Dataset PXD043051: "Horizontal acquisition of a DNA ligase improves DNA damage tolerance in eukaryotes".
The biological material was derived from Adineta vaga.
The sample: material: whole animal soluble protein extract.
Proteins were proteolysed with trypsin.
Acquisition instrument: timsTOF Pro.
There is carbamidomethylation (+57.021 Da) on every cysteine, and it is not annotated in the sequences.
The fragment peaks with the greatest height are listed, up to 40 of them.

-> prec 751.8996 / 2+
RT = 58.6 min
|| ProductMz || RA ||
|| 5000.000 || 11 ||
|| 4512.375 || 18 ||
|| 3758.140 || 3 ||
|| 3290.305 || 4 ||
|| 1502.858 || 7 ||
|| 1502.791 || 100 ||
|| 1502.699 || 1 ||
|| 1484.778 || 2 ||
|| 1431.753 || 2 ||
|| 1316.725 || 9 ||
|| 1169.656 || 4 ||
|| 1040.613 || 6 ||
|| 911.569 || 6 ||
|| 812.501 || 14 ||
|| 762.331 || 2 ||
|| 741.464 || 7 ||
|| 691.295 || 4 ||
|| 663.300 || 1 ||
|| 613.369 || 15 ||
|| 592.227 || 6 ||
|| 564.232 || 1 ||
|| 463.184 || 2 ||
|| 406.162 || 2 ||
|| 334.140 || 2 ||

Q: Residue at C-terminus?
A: Arginine, written R.

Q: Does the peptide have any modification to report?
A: No, nothing to report.

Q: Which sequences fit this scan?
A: ADFEEVAKPLLDR (confidence 0.99)

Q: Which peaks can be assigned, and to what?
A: {"613.369": "y5", "741.464": "y6", "812.501": "y7", "911.569": "y8", "1040.613": "y9", "1169.656": "y10", "1316.725": "y11", "1431.753": "y12", "334.140": "b3", "463.184": "b4", "592.227": "b5", "691.295": "b6", "762.331": "b7", "564.232": "a5", "663.300": "a6", "1502.791": "precursor", "406.162": "int FEE"}